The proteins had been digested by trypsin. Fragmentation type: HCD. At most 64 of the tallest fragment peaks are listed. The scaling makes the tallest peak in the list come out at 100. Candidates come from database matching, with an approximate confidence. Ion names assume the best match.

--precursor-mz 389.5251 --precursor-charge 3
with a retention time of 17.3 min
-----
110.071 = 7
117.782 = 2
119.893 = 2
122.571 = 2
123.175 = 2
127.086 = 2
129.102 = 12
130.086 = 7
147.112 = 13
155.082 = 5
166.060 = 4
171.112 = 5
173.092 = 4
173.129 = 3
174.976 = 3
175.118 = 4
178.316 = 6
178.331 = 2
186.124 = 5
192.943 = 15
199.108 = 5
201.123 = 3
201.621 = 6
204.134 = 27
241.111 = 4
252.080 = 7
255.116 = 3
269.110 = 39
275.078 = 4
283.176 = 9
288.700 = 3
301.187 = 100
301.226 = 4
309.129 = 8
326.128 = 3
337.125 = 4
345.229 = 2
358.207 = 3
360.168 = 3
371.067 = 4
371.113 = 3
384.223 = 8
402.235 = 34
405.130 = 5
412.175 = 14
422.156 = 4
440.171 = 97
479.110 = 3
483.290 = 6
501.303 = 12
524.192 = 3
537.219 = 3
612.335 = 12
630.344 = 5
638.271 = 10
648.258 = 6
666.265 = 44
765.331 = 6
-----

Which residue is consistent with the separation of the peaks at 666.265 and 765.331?
The residue matching the gap of 99.066 is valine (V), residue mass 99.068.

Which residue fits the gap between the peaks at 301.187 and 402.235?
The difference is 101.048, which corresponds to threonine (T), residue mass 101.048.

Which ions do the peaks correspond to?
y1 at 147.11; y2 at 204.13; y3 at 301.19; y4 at 402.24; y4++ at 201.62; y5 at 501.30; y6 at 630.34; b2 at 269.11; b3 at 326.13; b5 at 440.17; b6 at 537.22; b7 at 666.27; b8 at 765.33; y1-H2O at 129.10; y1-NH3 at 130.09; y2-H2O at 186.12; y3-H2O at 283.18; y4-H2O at 384.22; y5-H2O at 483.29; y6-H2O at 612.34; b5-H2O at 422.16; b7-H2O at 648.26; a2 at 241.11; a5 at 412.18; a7 at 638.27; int. GP-CO at 127.09; int. GP at 155.08; int. TP-CO at 171.11; int. VT-CO at 173.13; int. TP at 199.11; int. VT at 201.12; int. HGGG at 309.13; Imm-H at 110.07

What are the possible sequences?
MHGGGPEVTPGK [99%]

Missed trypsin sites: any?
None.

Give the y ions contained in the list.
y1, y2, y3, y4, y5 and y6.